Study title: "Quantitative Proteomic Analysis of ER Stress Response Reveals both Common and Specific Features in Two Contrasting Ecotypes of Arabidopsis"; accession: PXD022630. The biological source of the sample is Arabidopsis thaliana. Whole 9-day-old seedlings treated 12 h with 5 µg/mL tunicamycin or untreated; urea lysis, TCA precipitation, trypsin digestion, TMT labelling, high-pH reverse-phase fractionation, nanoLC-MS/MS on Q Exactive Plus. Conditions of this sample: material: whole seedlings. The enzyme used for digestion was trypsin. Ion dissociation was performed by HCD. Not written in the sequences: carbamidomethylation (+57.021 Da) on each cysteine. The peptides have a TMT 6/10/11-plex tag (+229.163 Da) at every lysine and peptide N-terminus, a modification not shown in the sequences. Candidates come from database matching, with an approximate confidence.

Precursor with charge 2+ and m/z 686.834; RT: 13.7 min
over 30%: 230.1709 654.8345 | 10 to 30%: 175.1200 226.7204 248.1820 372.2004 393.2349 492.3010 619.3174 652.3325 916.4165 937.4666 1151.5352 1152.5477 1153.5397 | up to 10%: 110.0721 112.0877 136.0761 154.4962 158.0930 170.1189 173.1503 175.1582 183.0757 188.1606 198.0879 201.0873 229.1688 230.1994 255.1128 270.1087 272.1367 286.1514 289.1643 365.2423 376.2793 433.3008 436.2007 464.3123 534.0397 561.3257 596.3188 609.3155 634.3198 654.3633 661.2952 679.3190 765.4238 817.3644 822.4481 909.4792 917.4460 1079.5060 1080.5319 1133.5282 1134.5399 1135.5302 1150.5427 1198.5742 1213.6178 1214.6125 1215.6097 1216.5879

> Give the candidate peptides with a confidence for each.
YVCLGDM[Oxidation]NR (prob. 0.90)

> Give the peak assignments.
y1+ 175.1200 | y2+ 289.1643 | y3+ 436.2007 | b1+ 393.2349 | b2+ 492.3010 | b3+ 652.3325 | b4+ 765.4238 | b5+ 822.4481 | b6+ 937.4666 | b8+ 1198.5742 | y1-NH3+ 158.0930 | y2-NH3+ 272.1367 | y3-CH4SO+ 372.2004 | y7-CH4SO+ 817.3644 | b3-H2O+ 634.3198 | b8-CH4SO+ 1134.5399 | a1+ 365.2423 | a2+ 464.3123 | a6+ 909.4792 | parent-CH4SO++ 654.8345 | imm R-NH3 112.0877 | imm Y 136.0761 | cleaved tag 230.1709 | b8-CH4SO+ M+1 1135.5302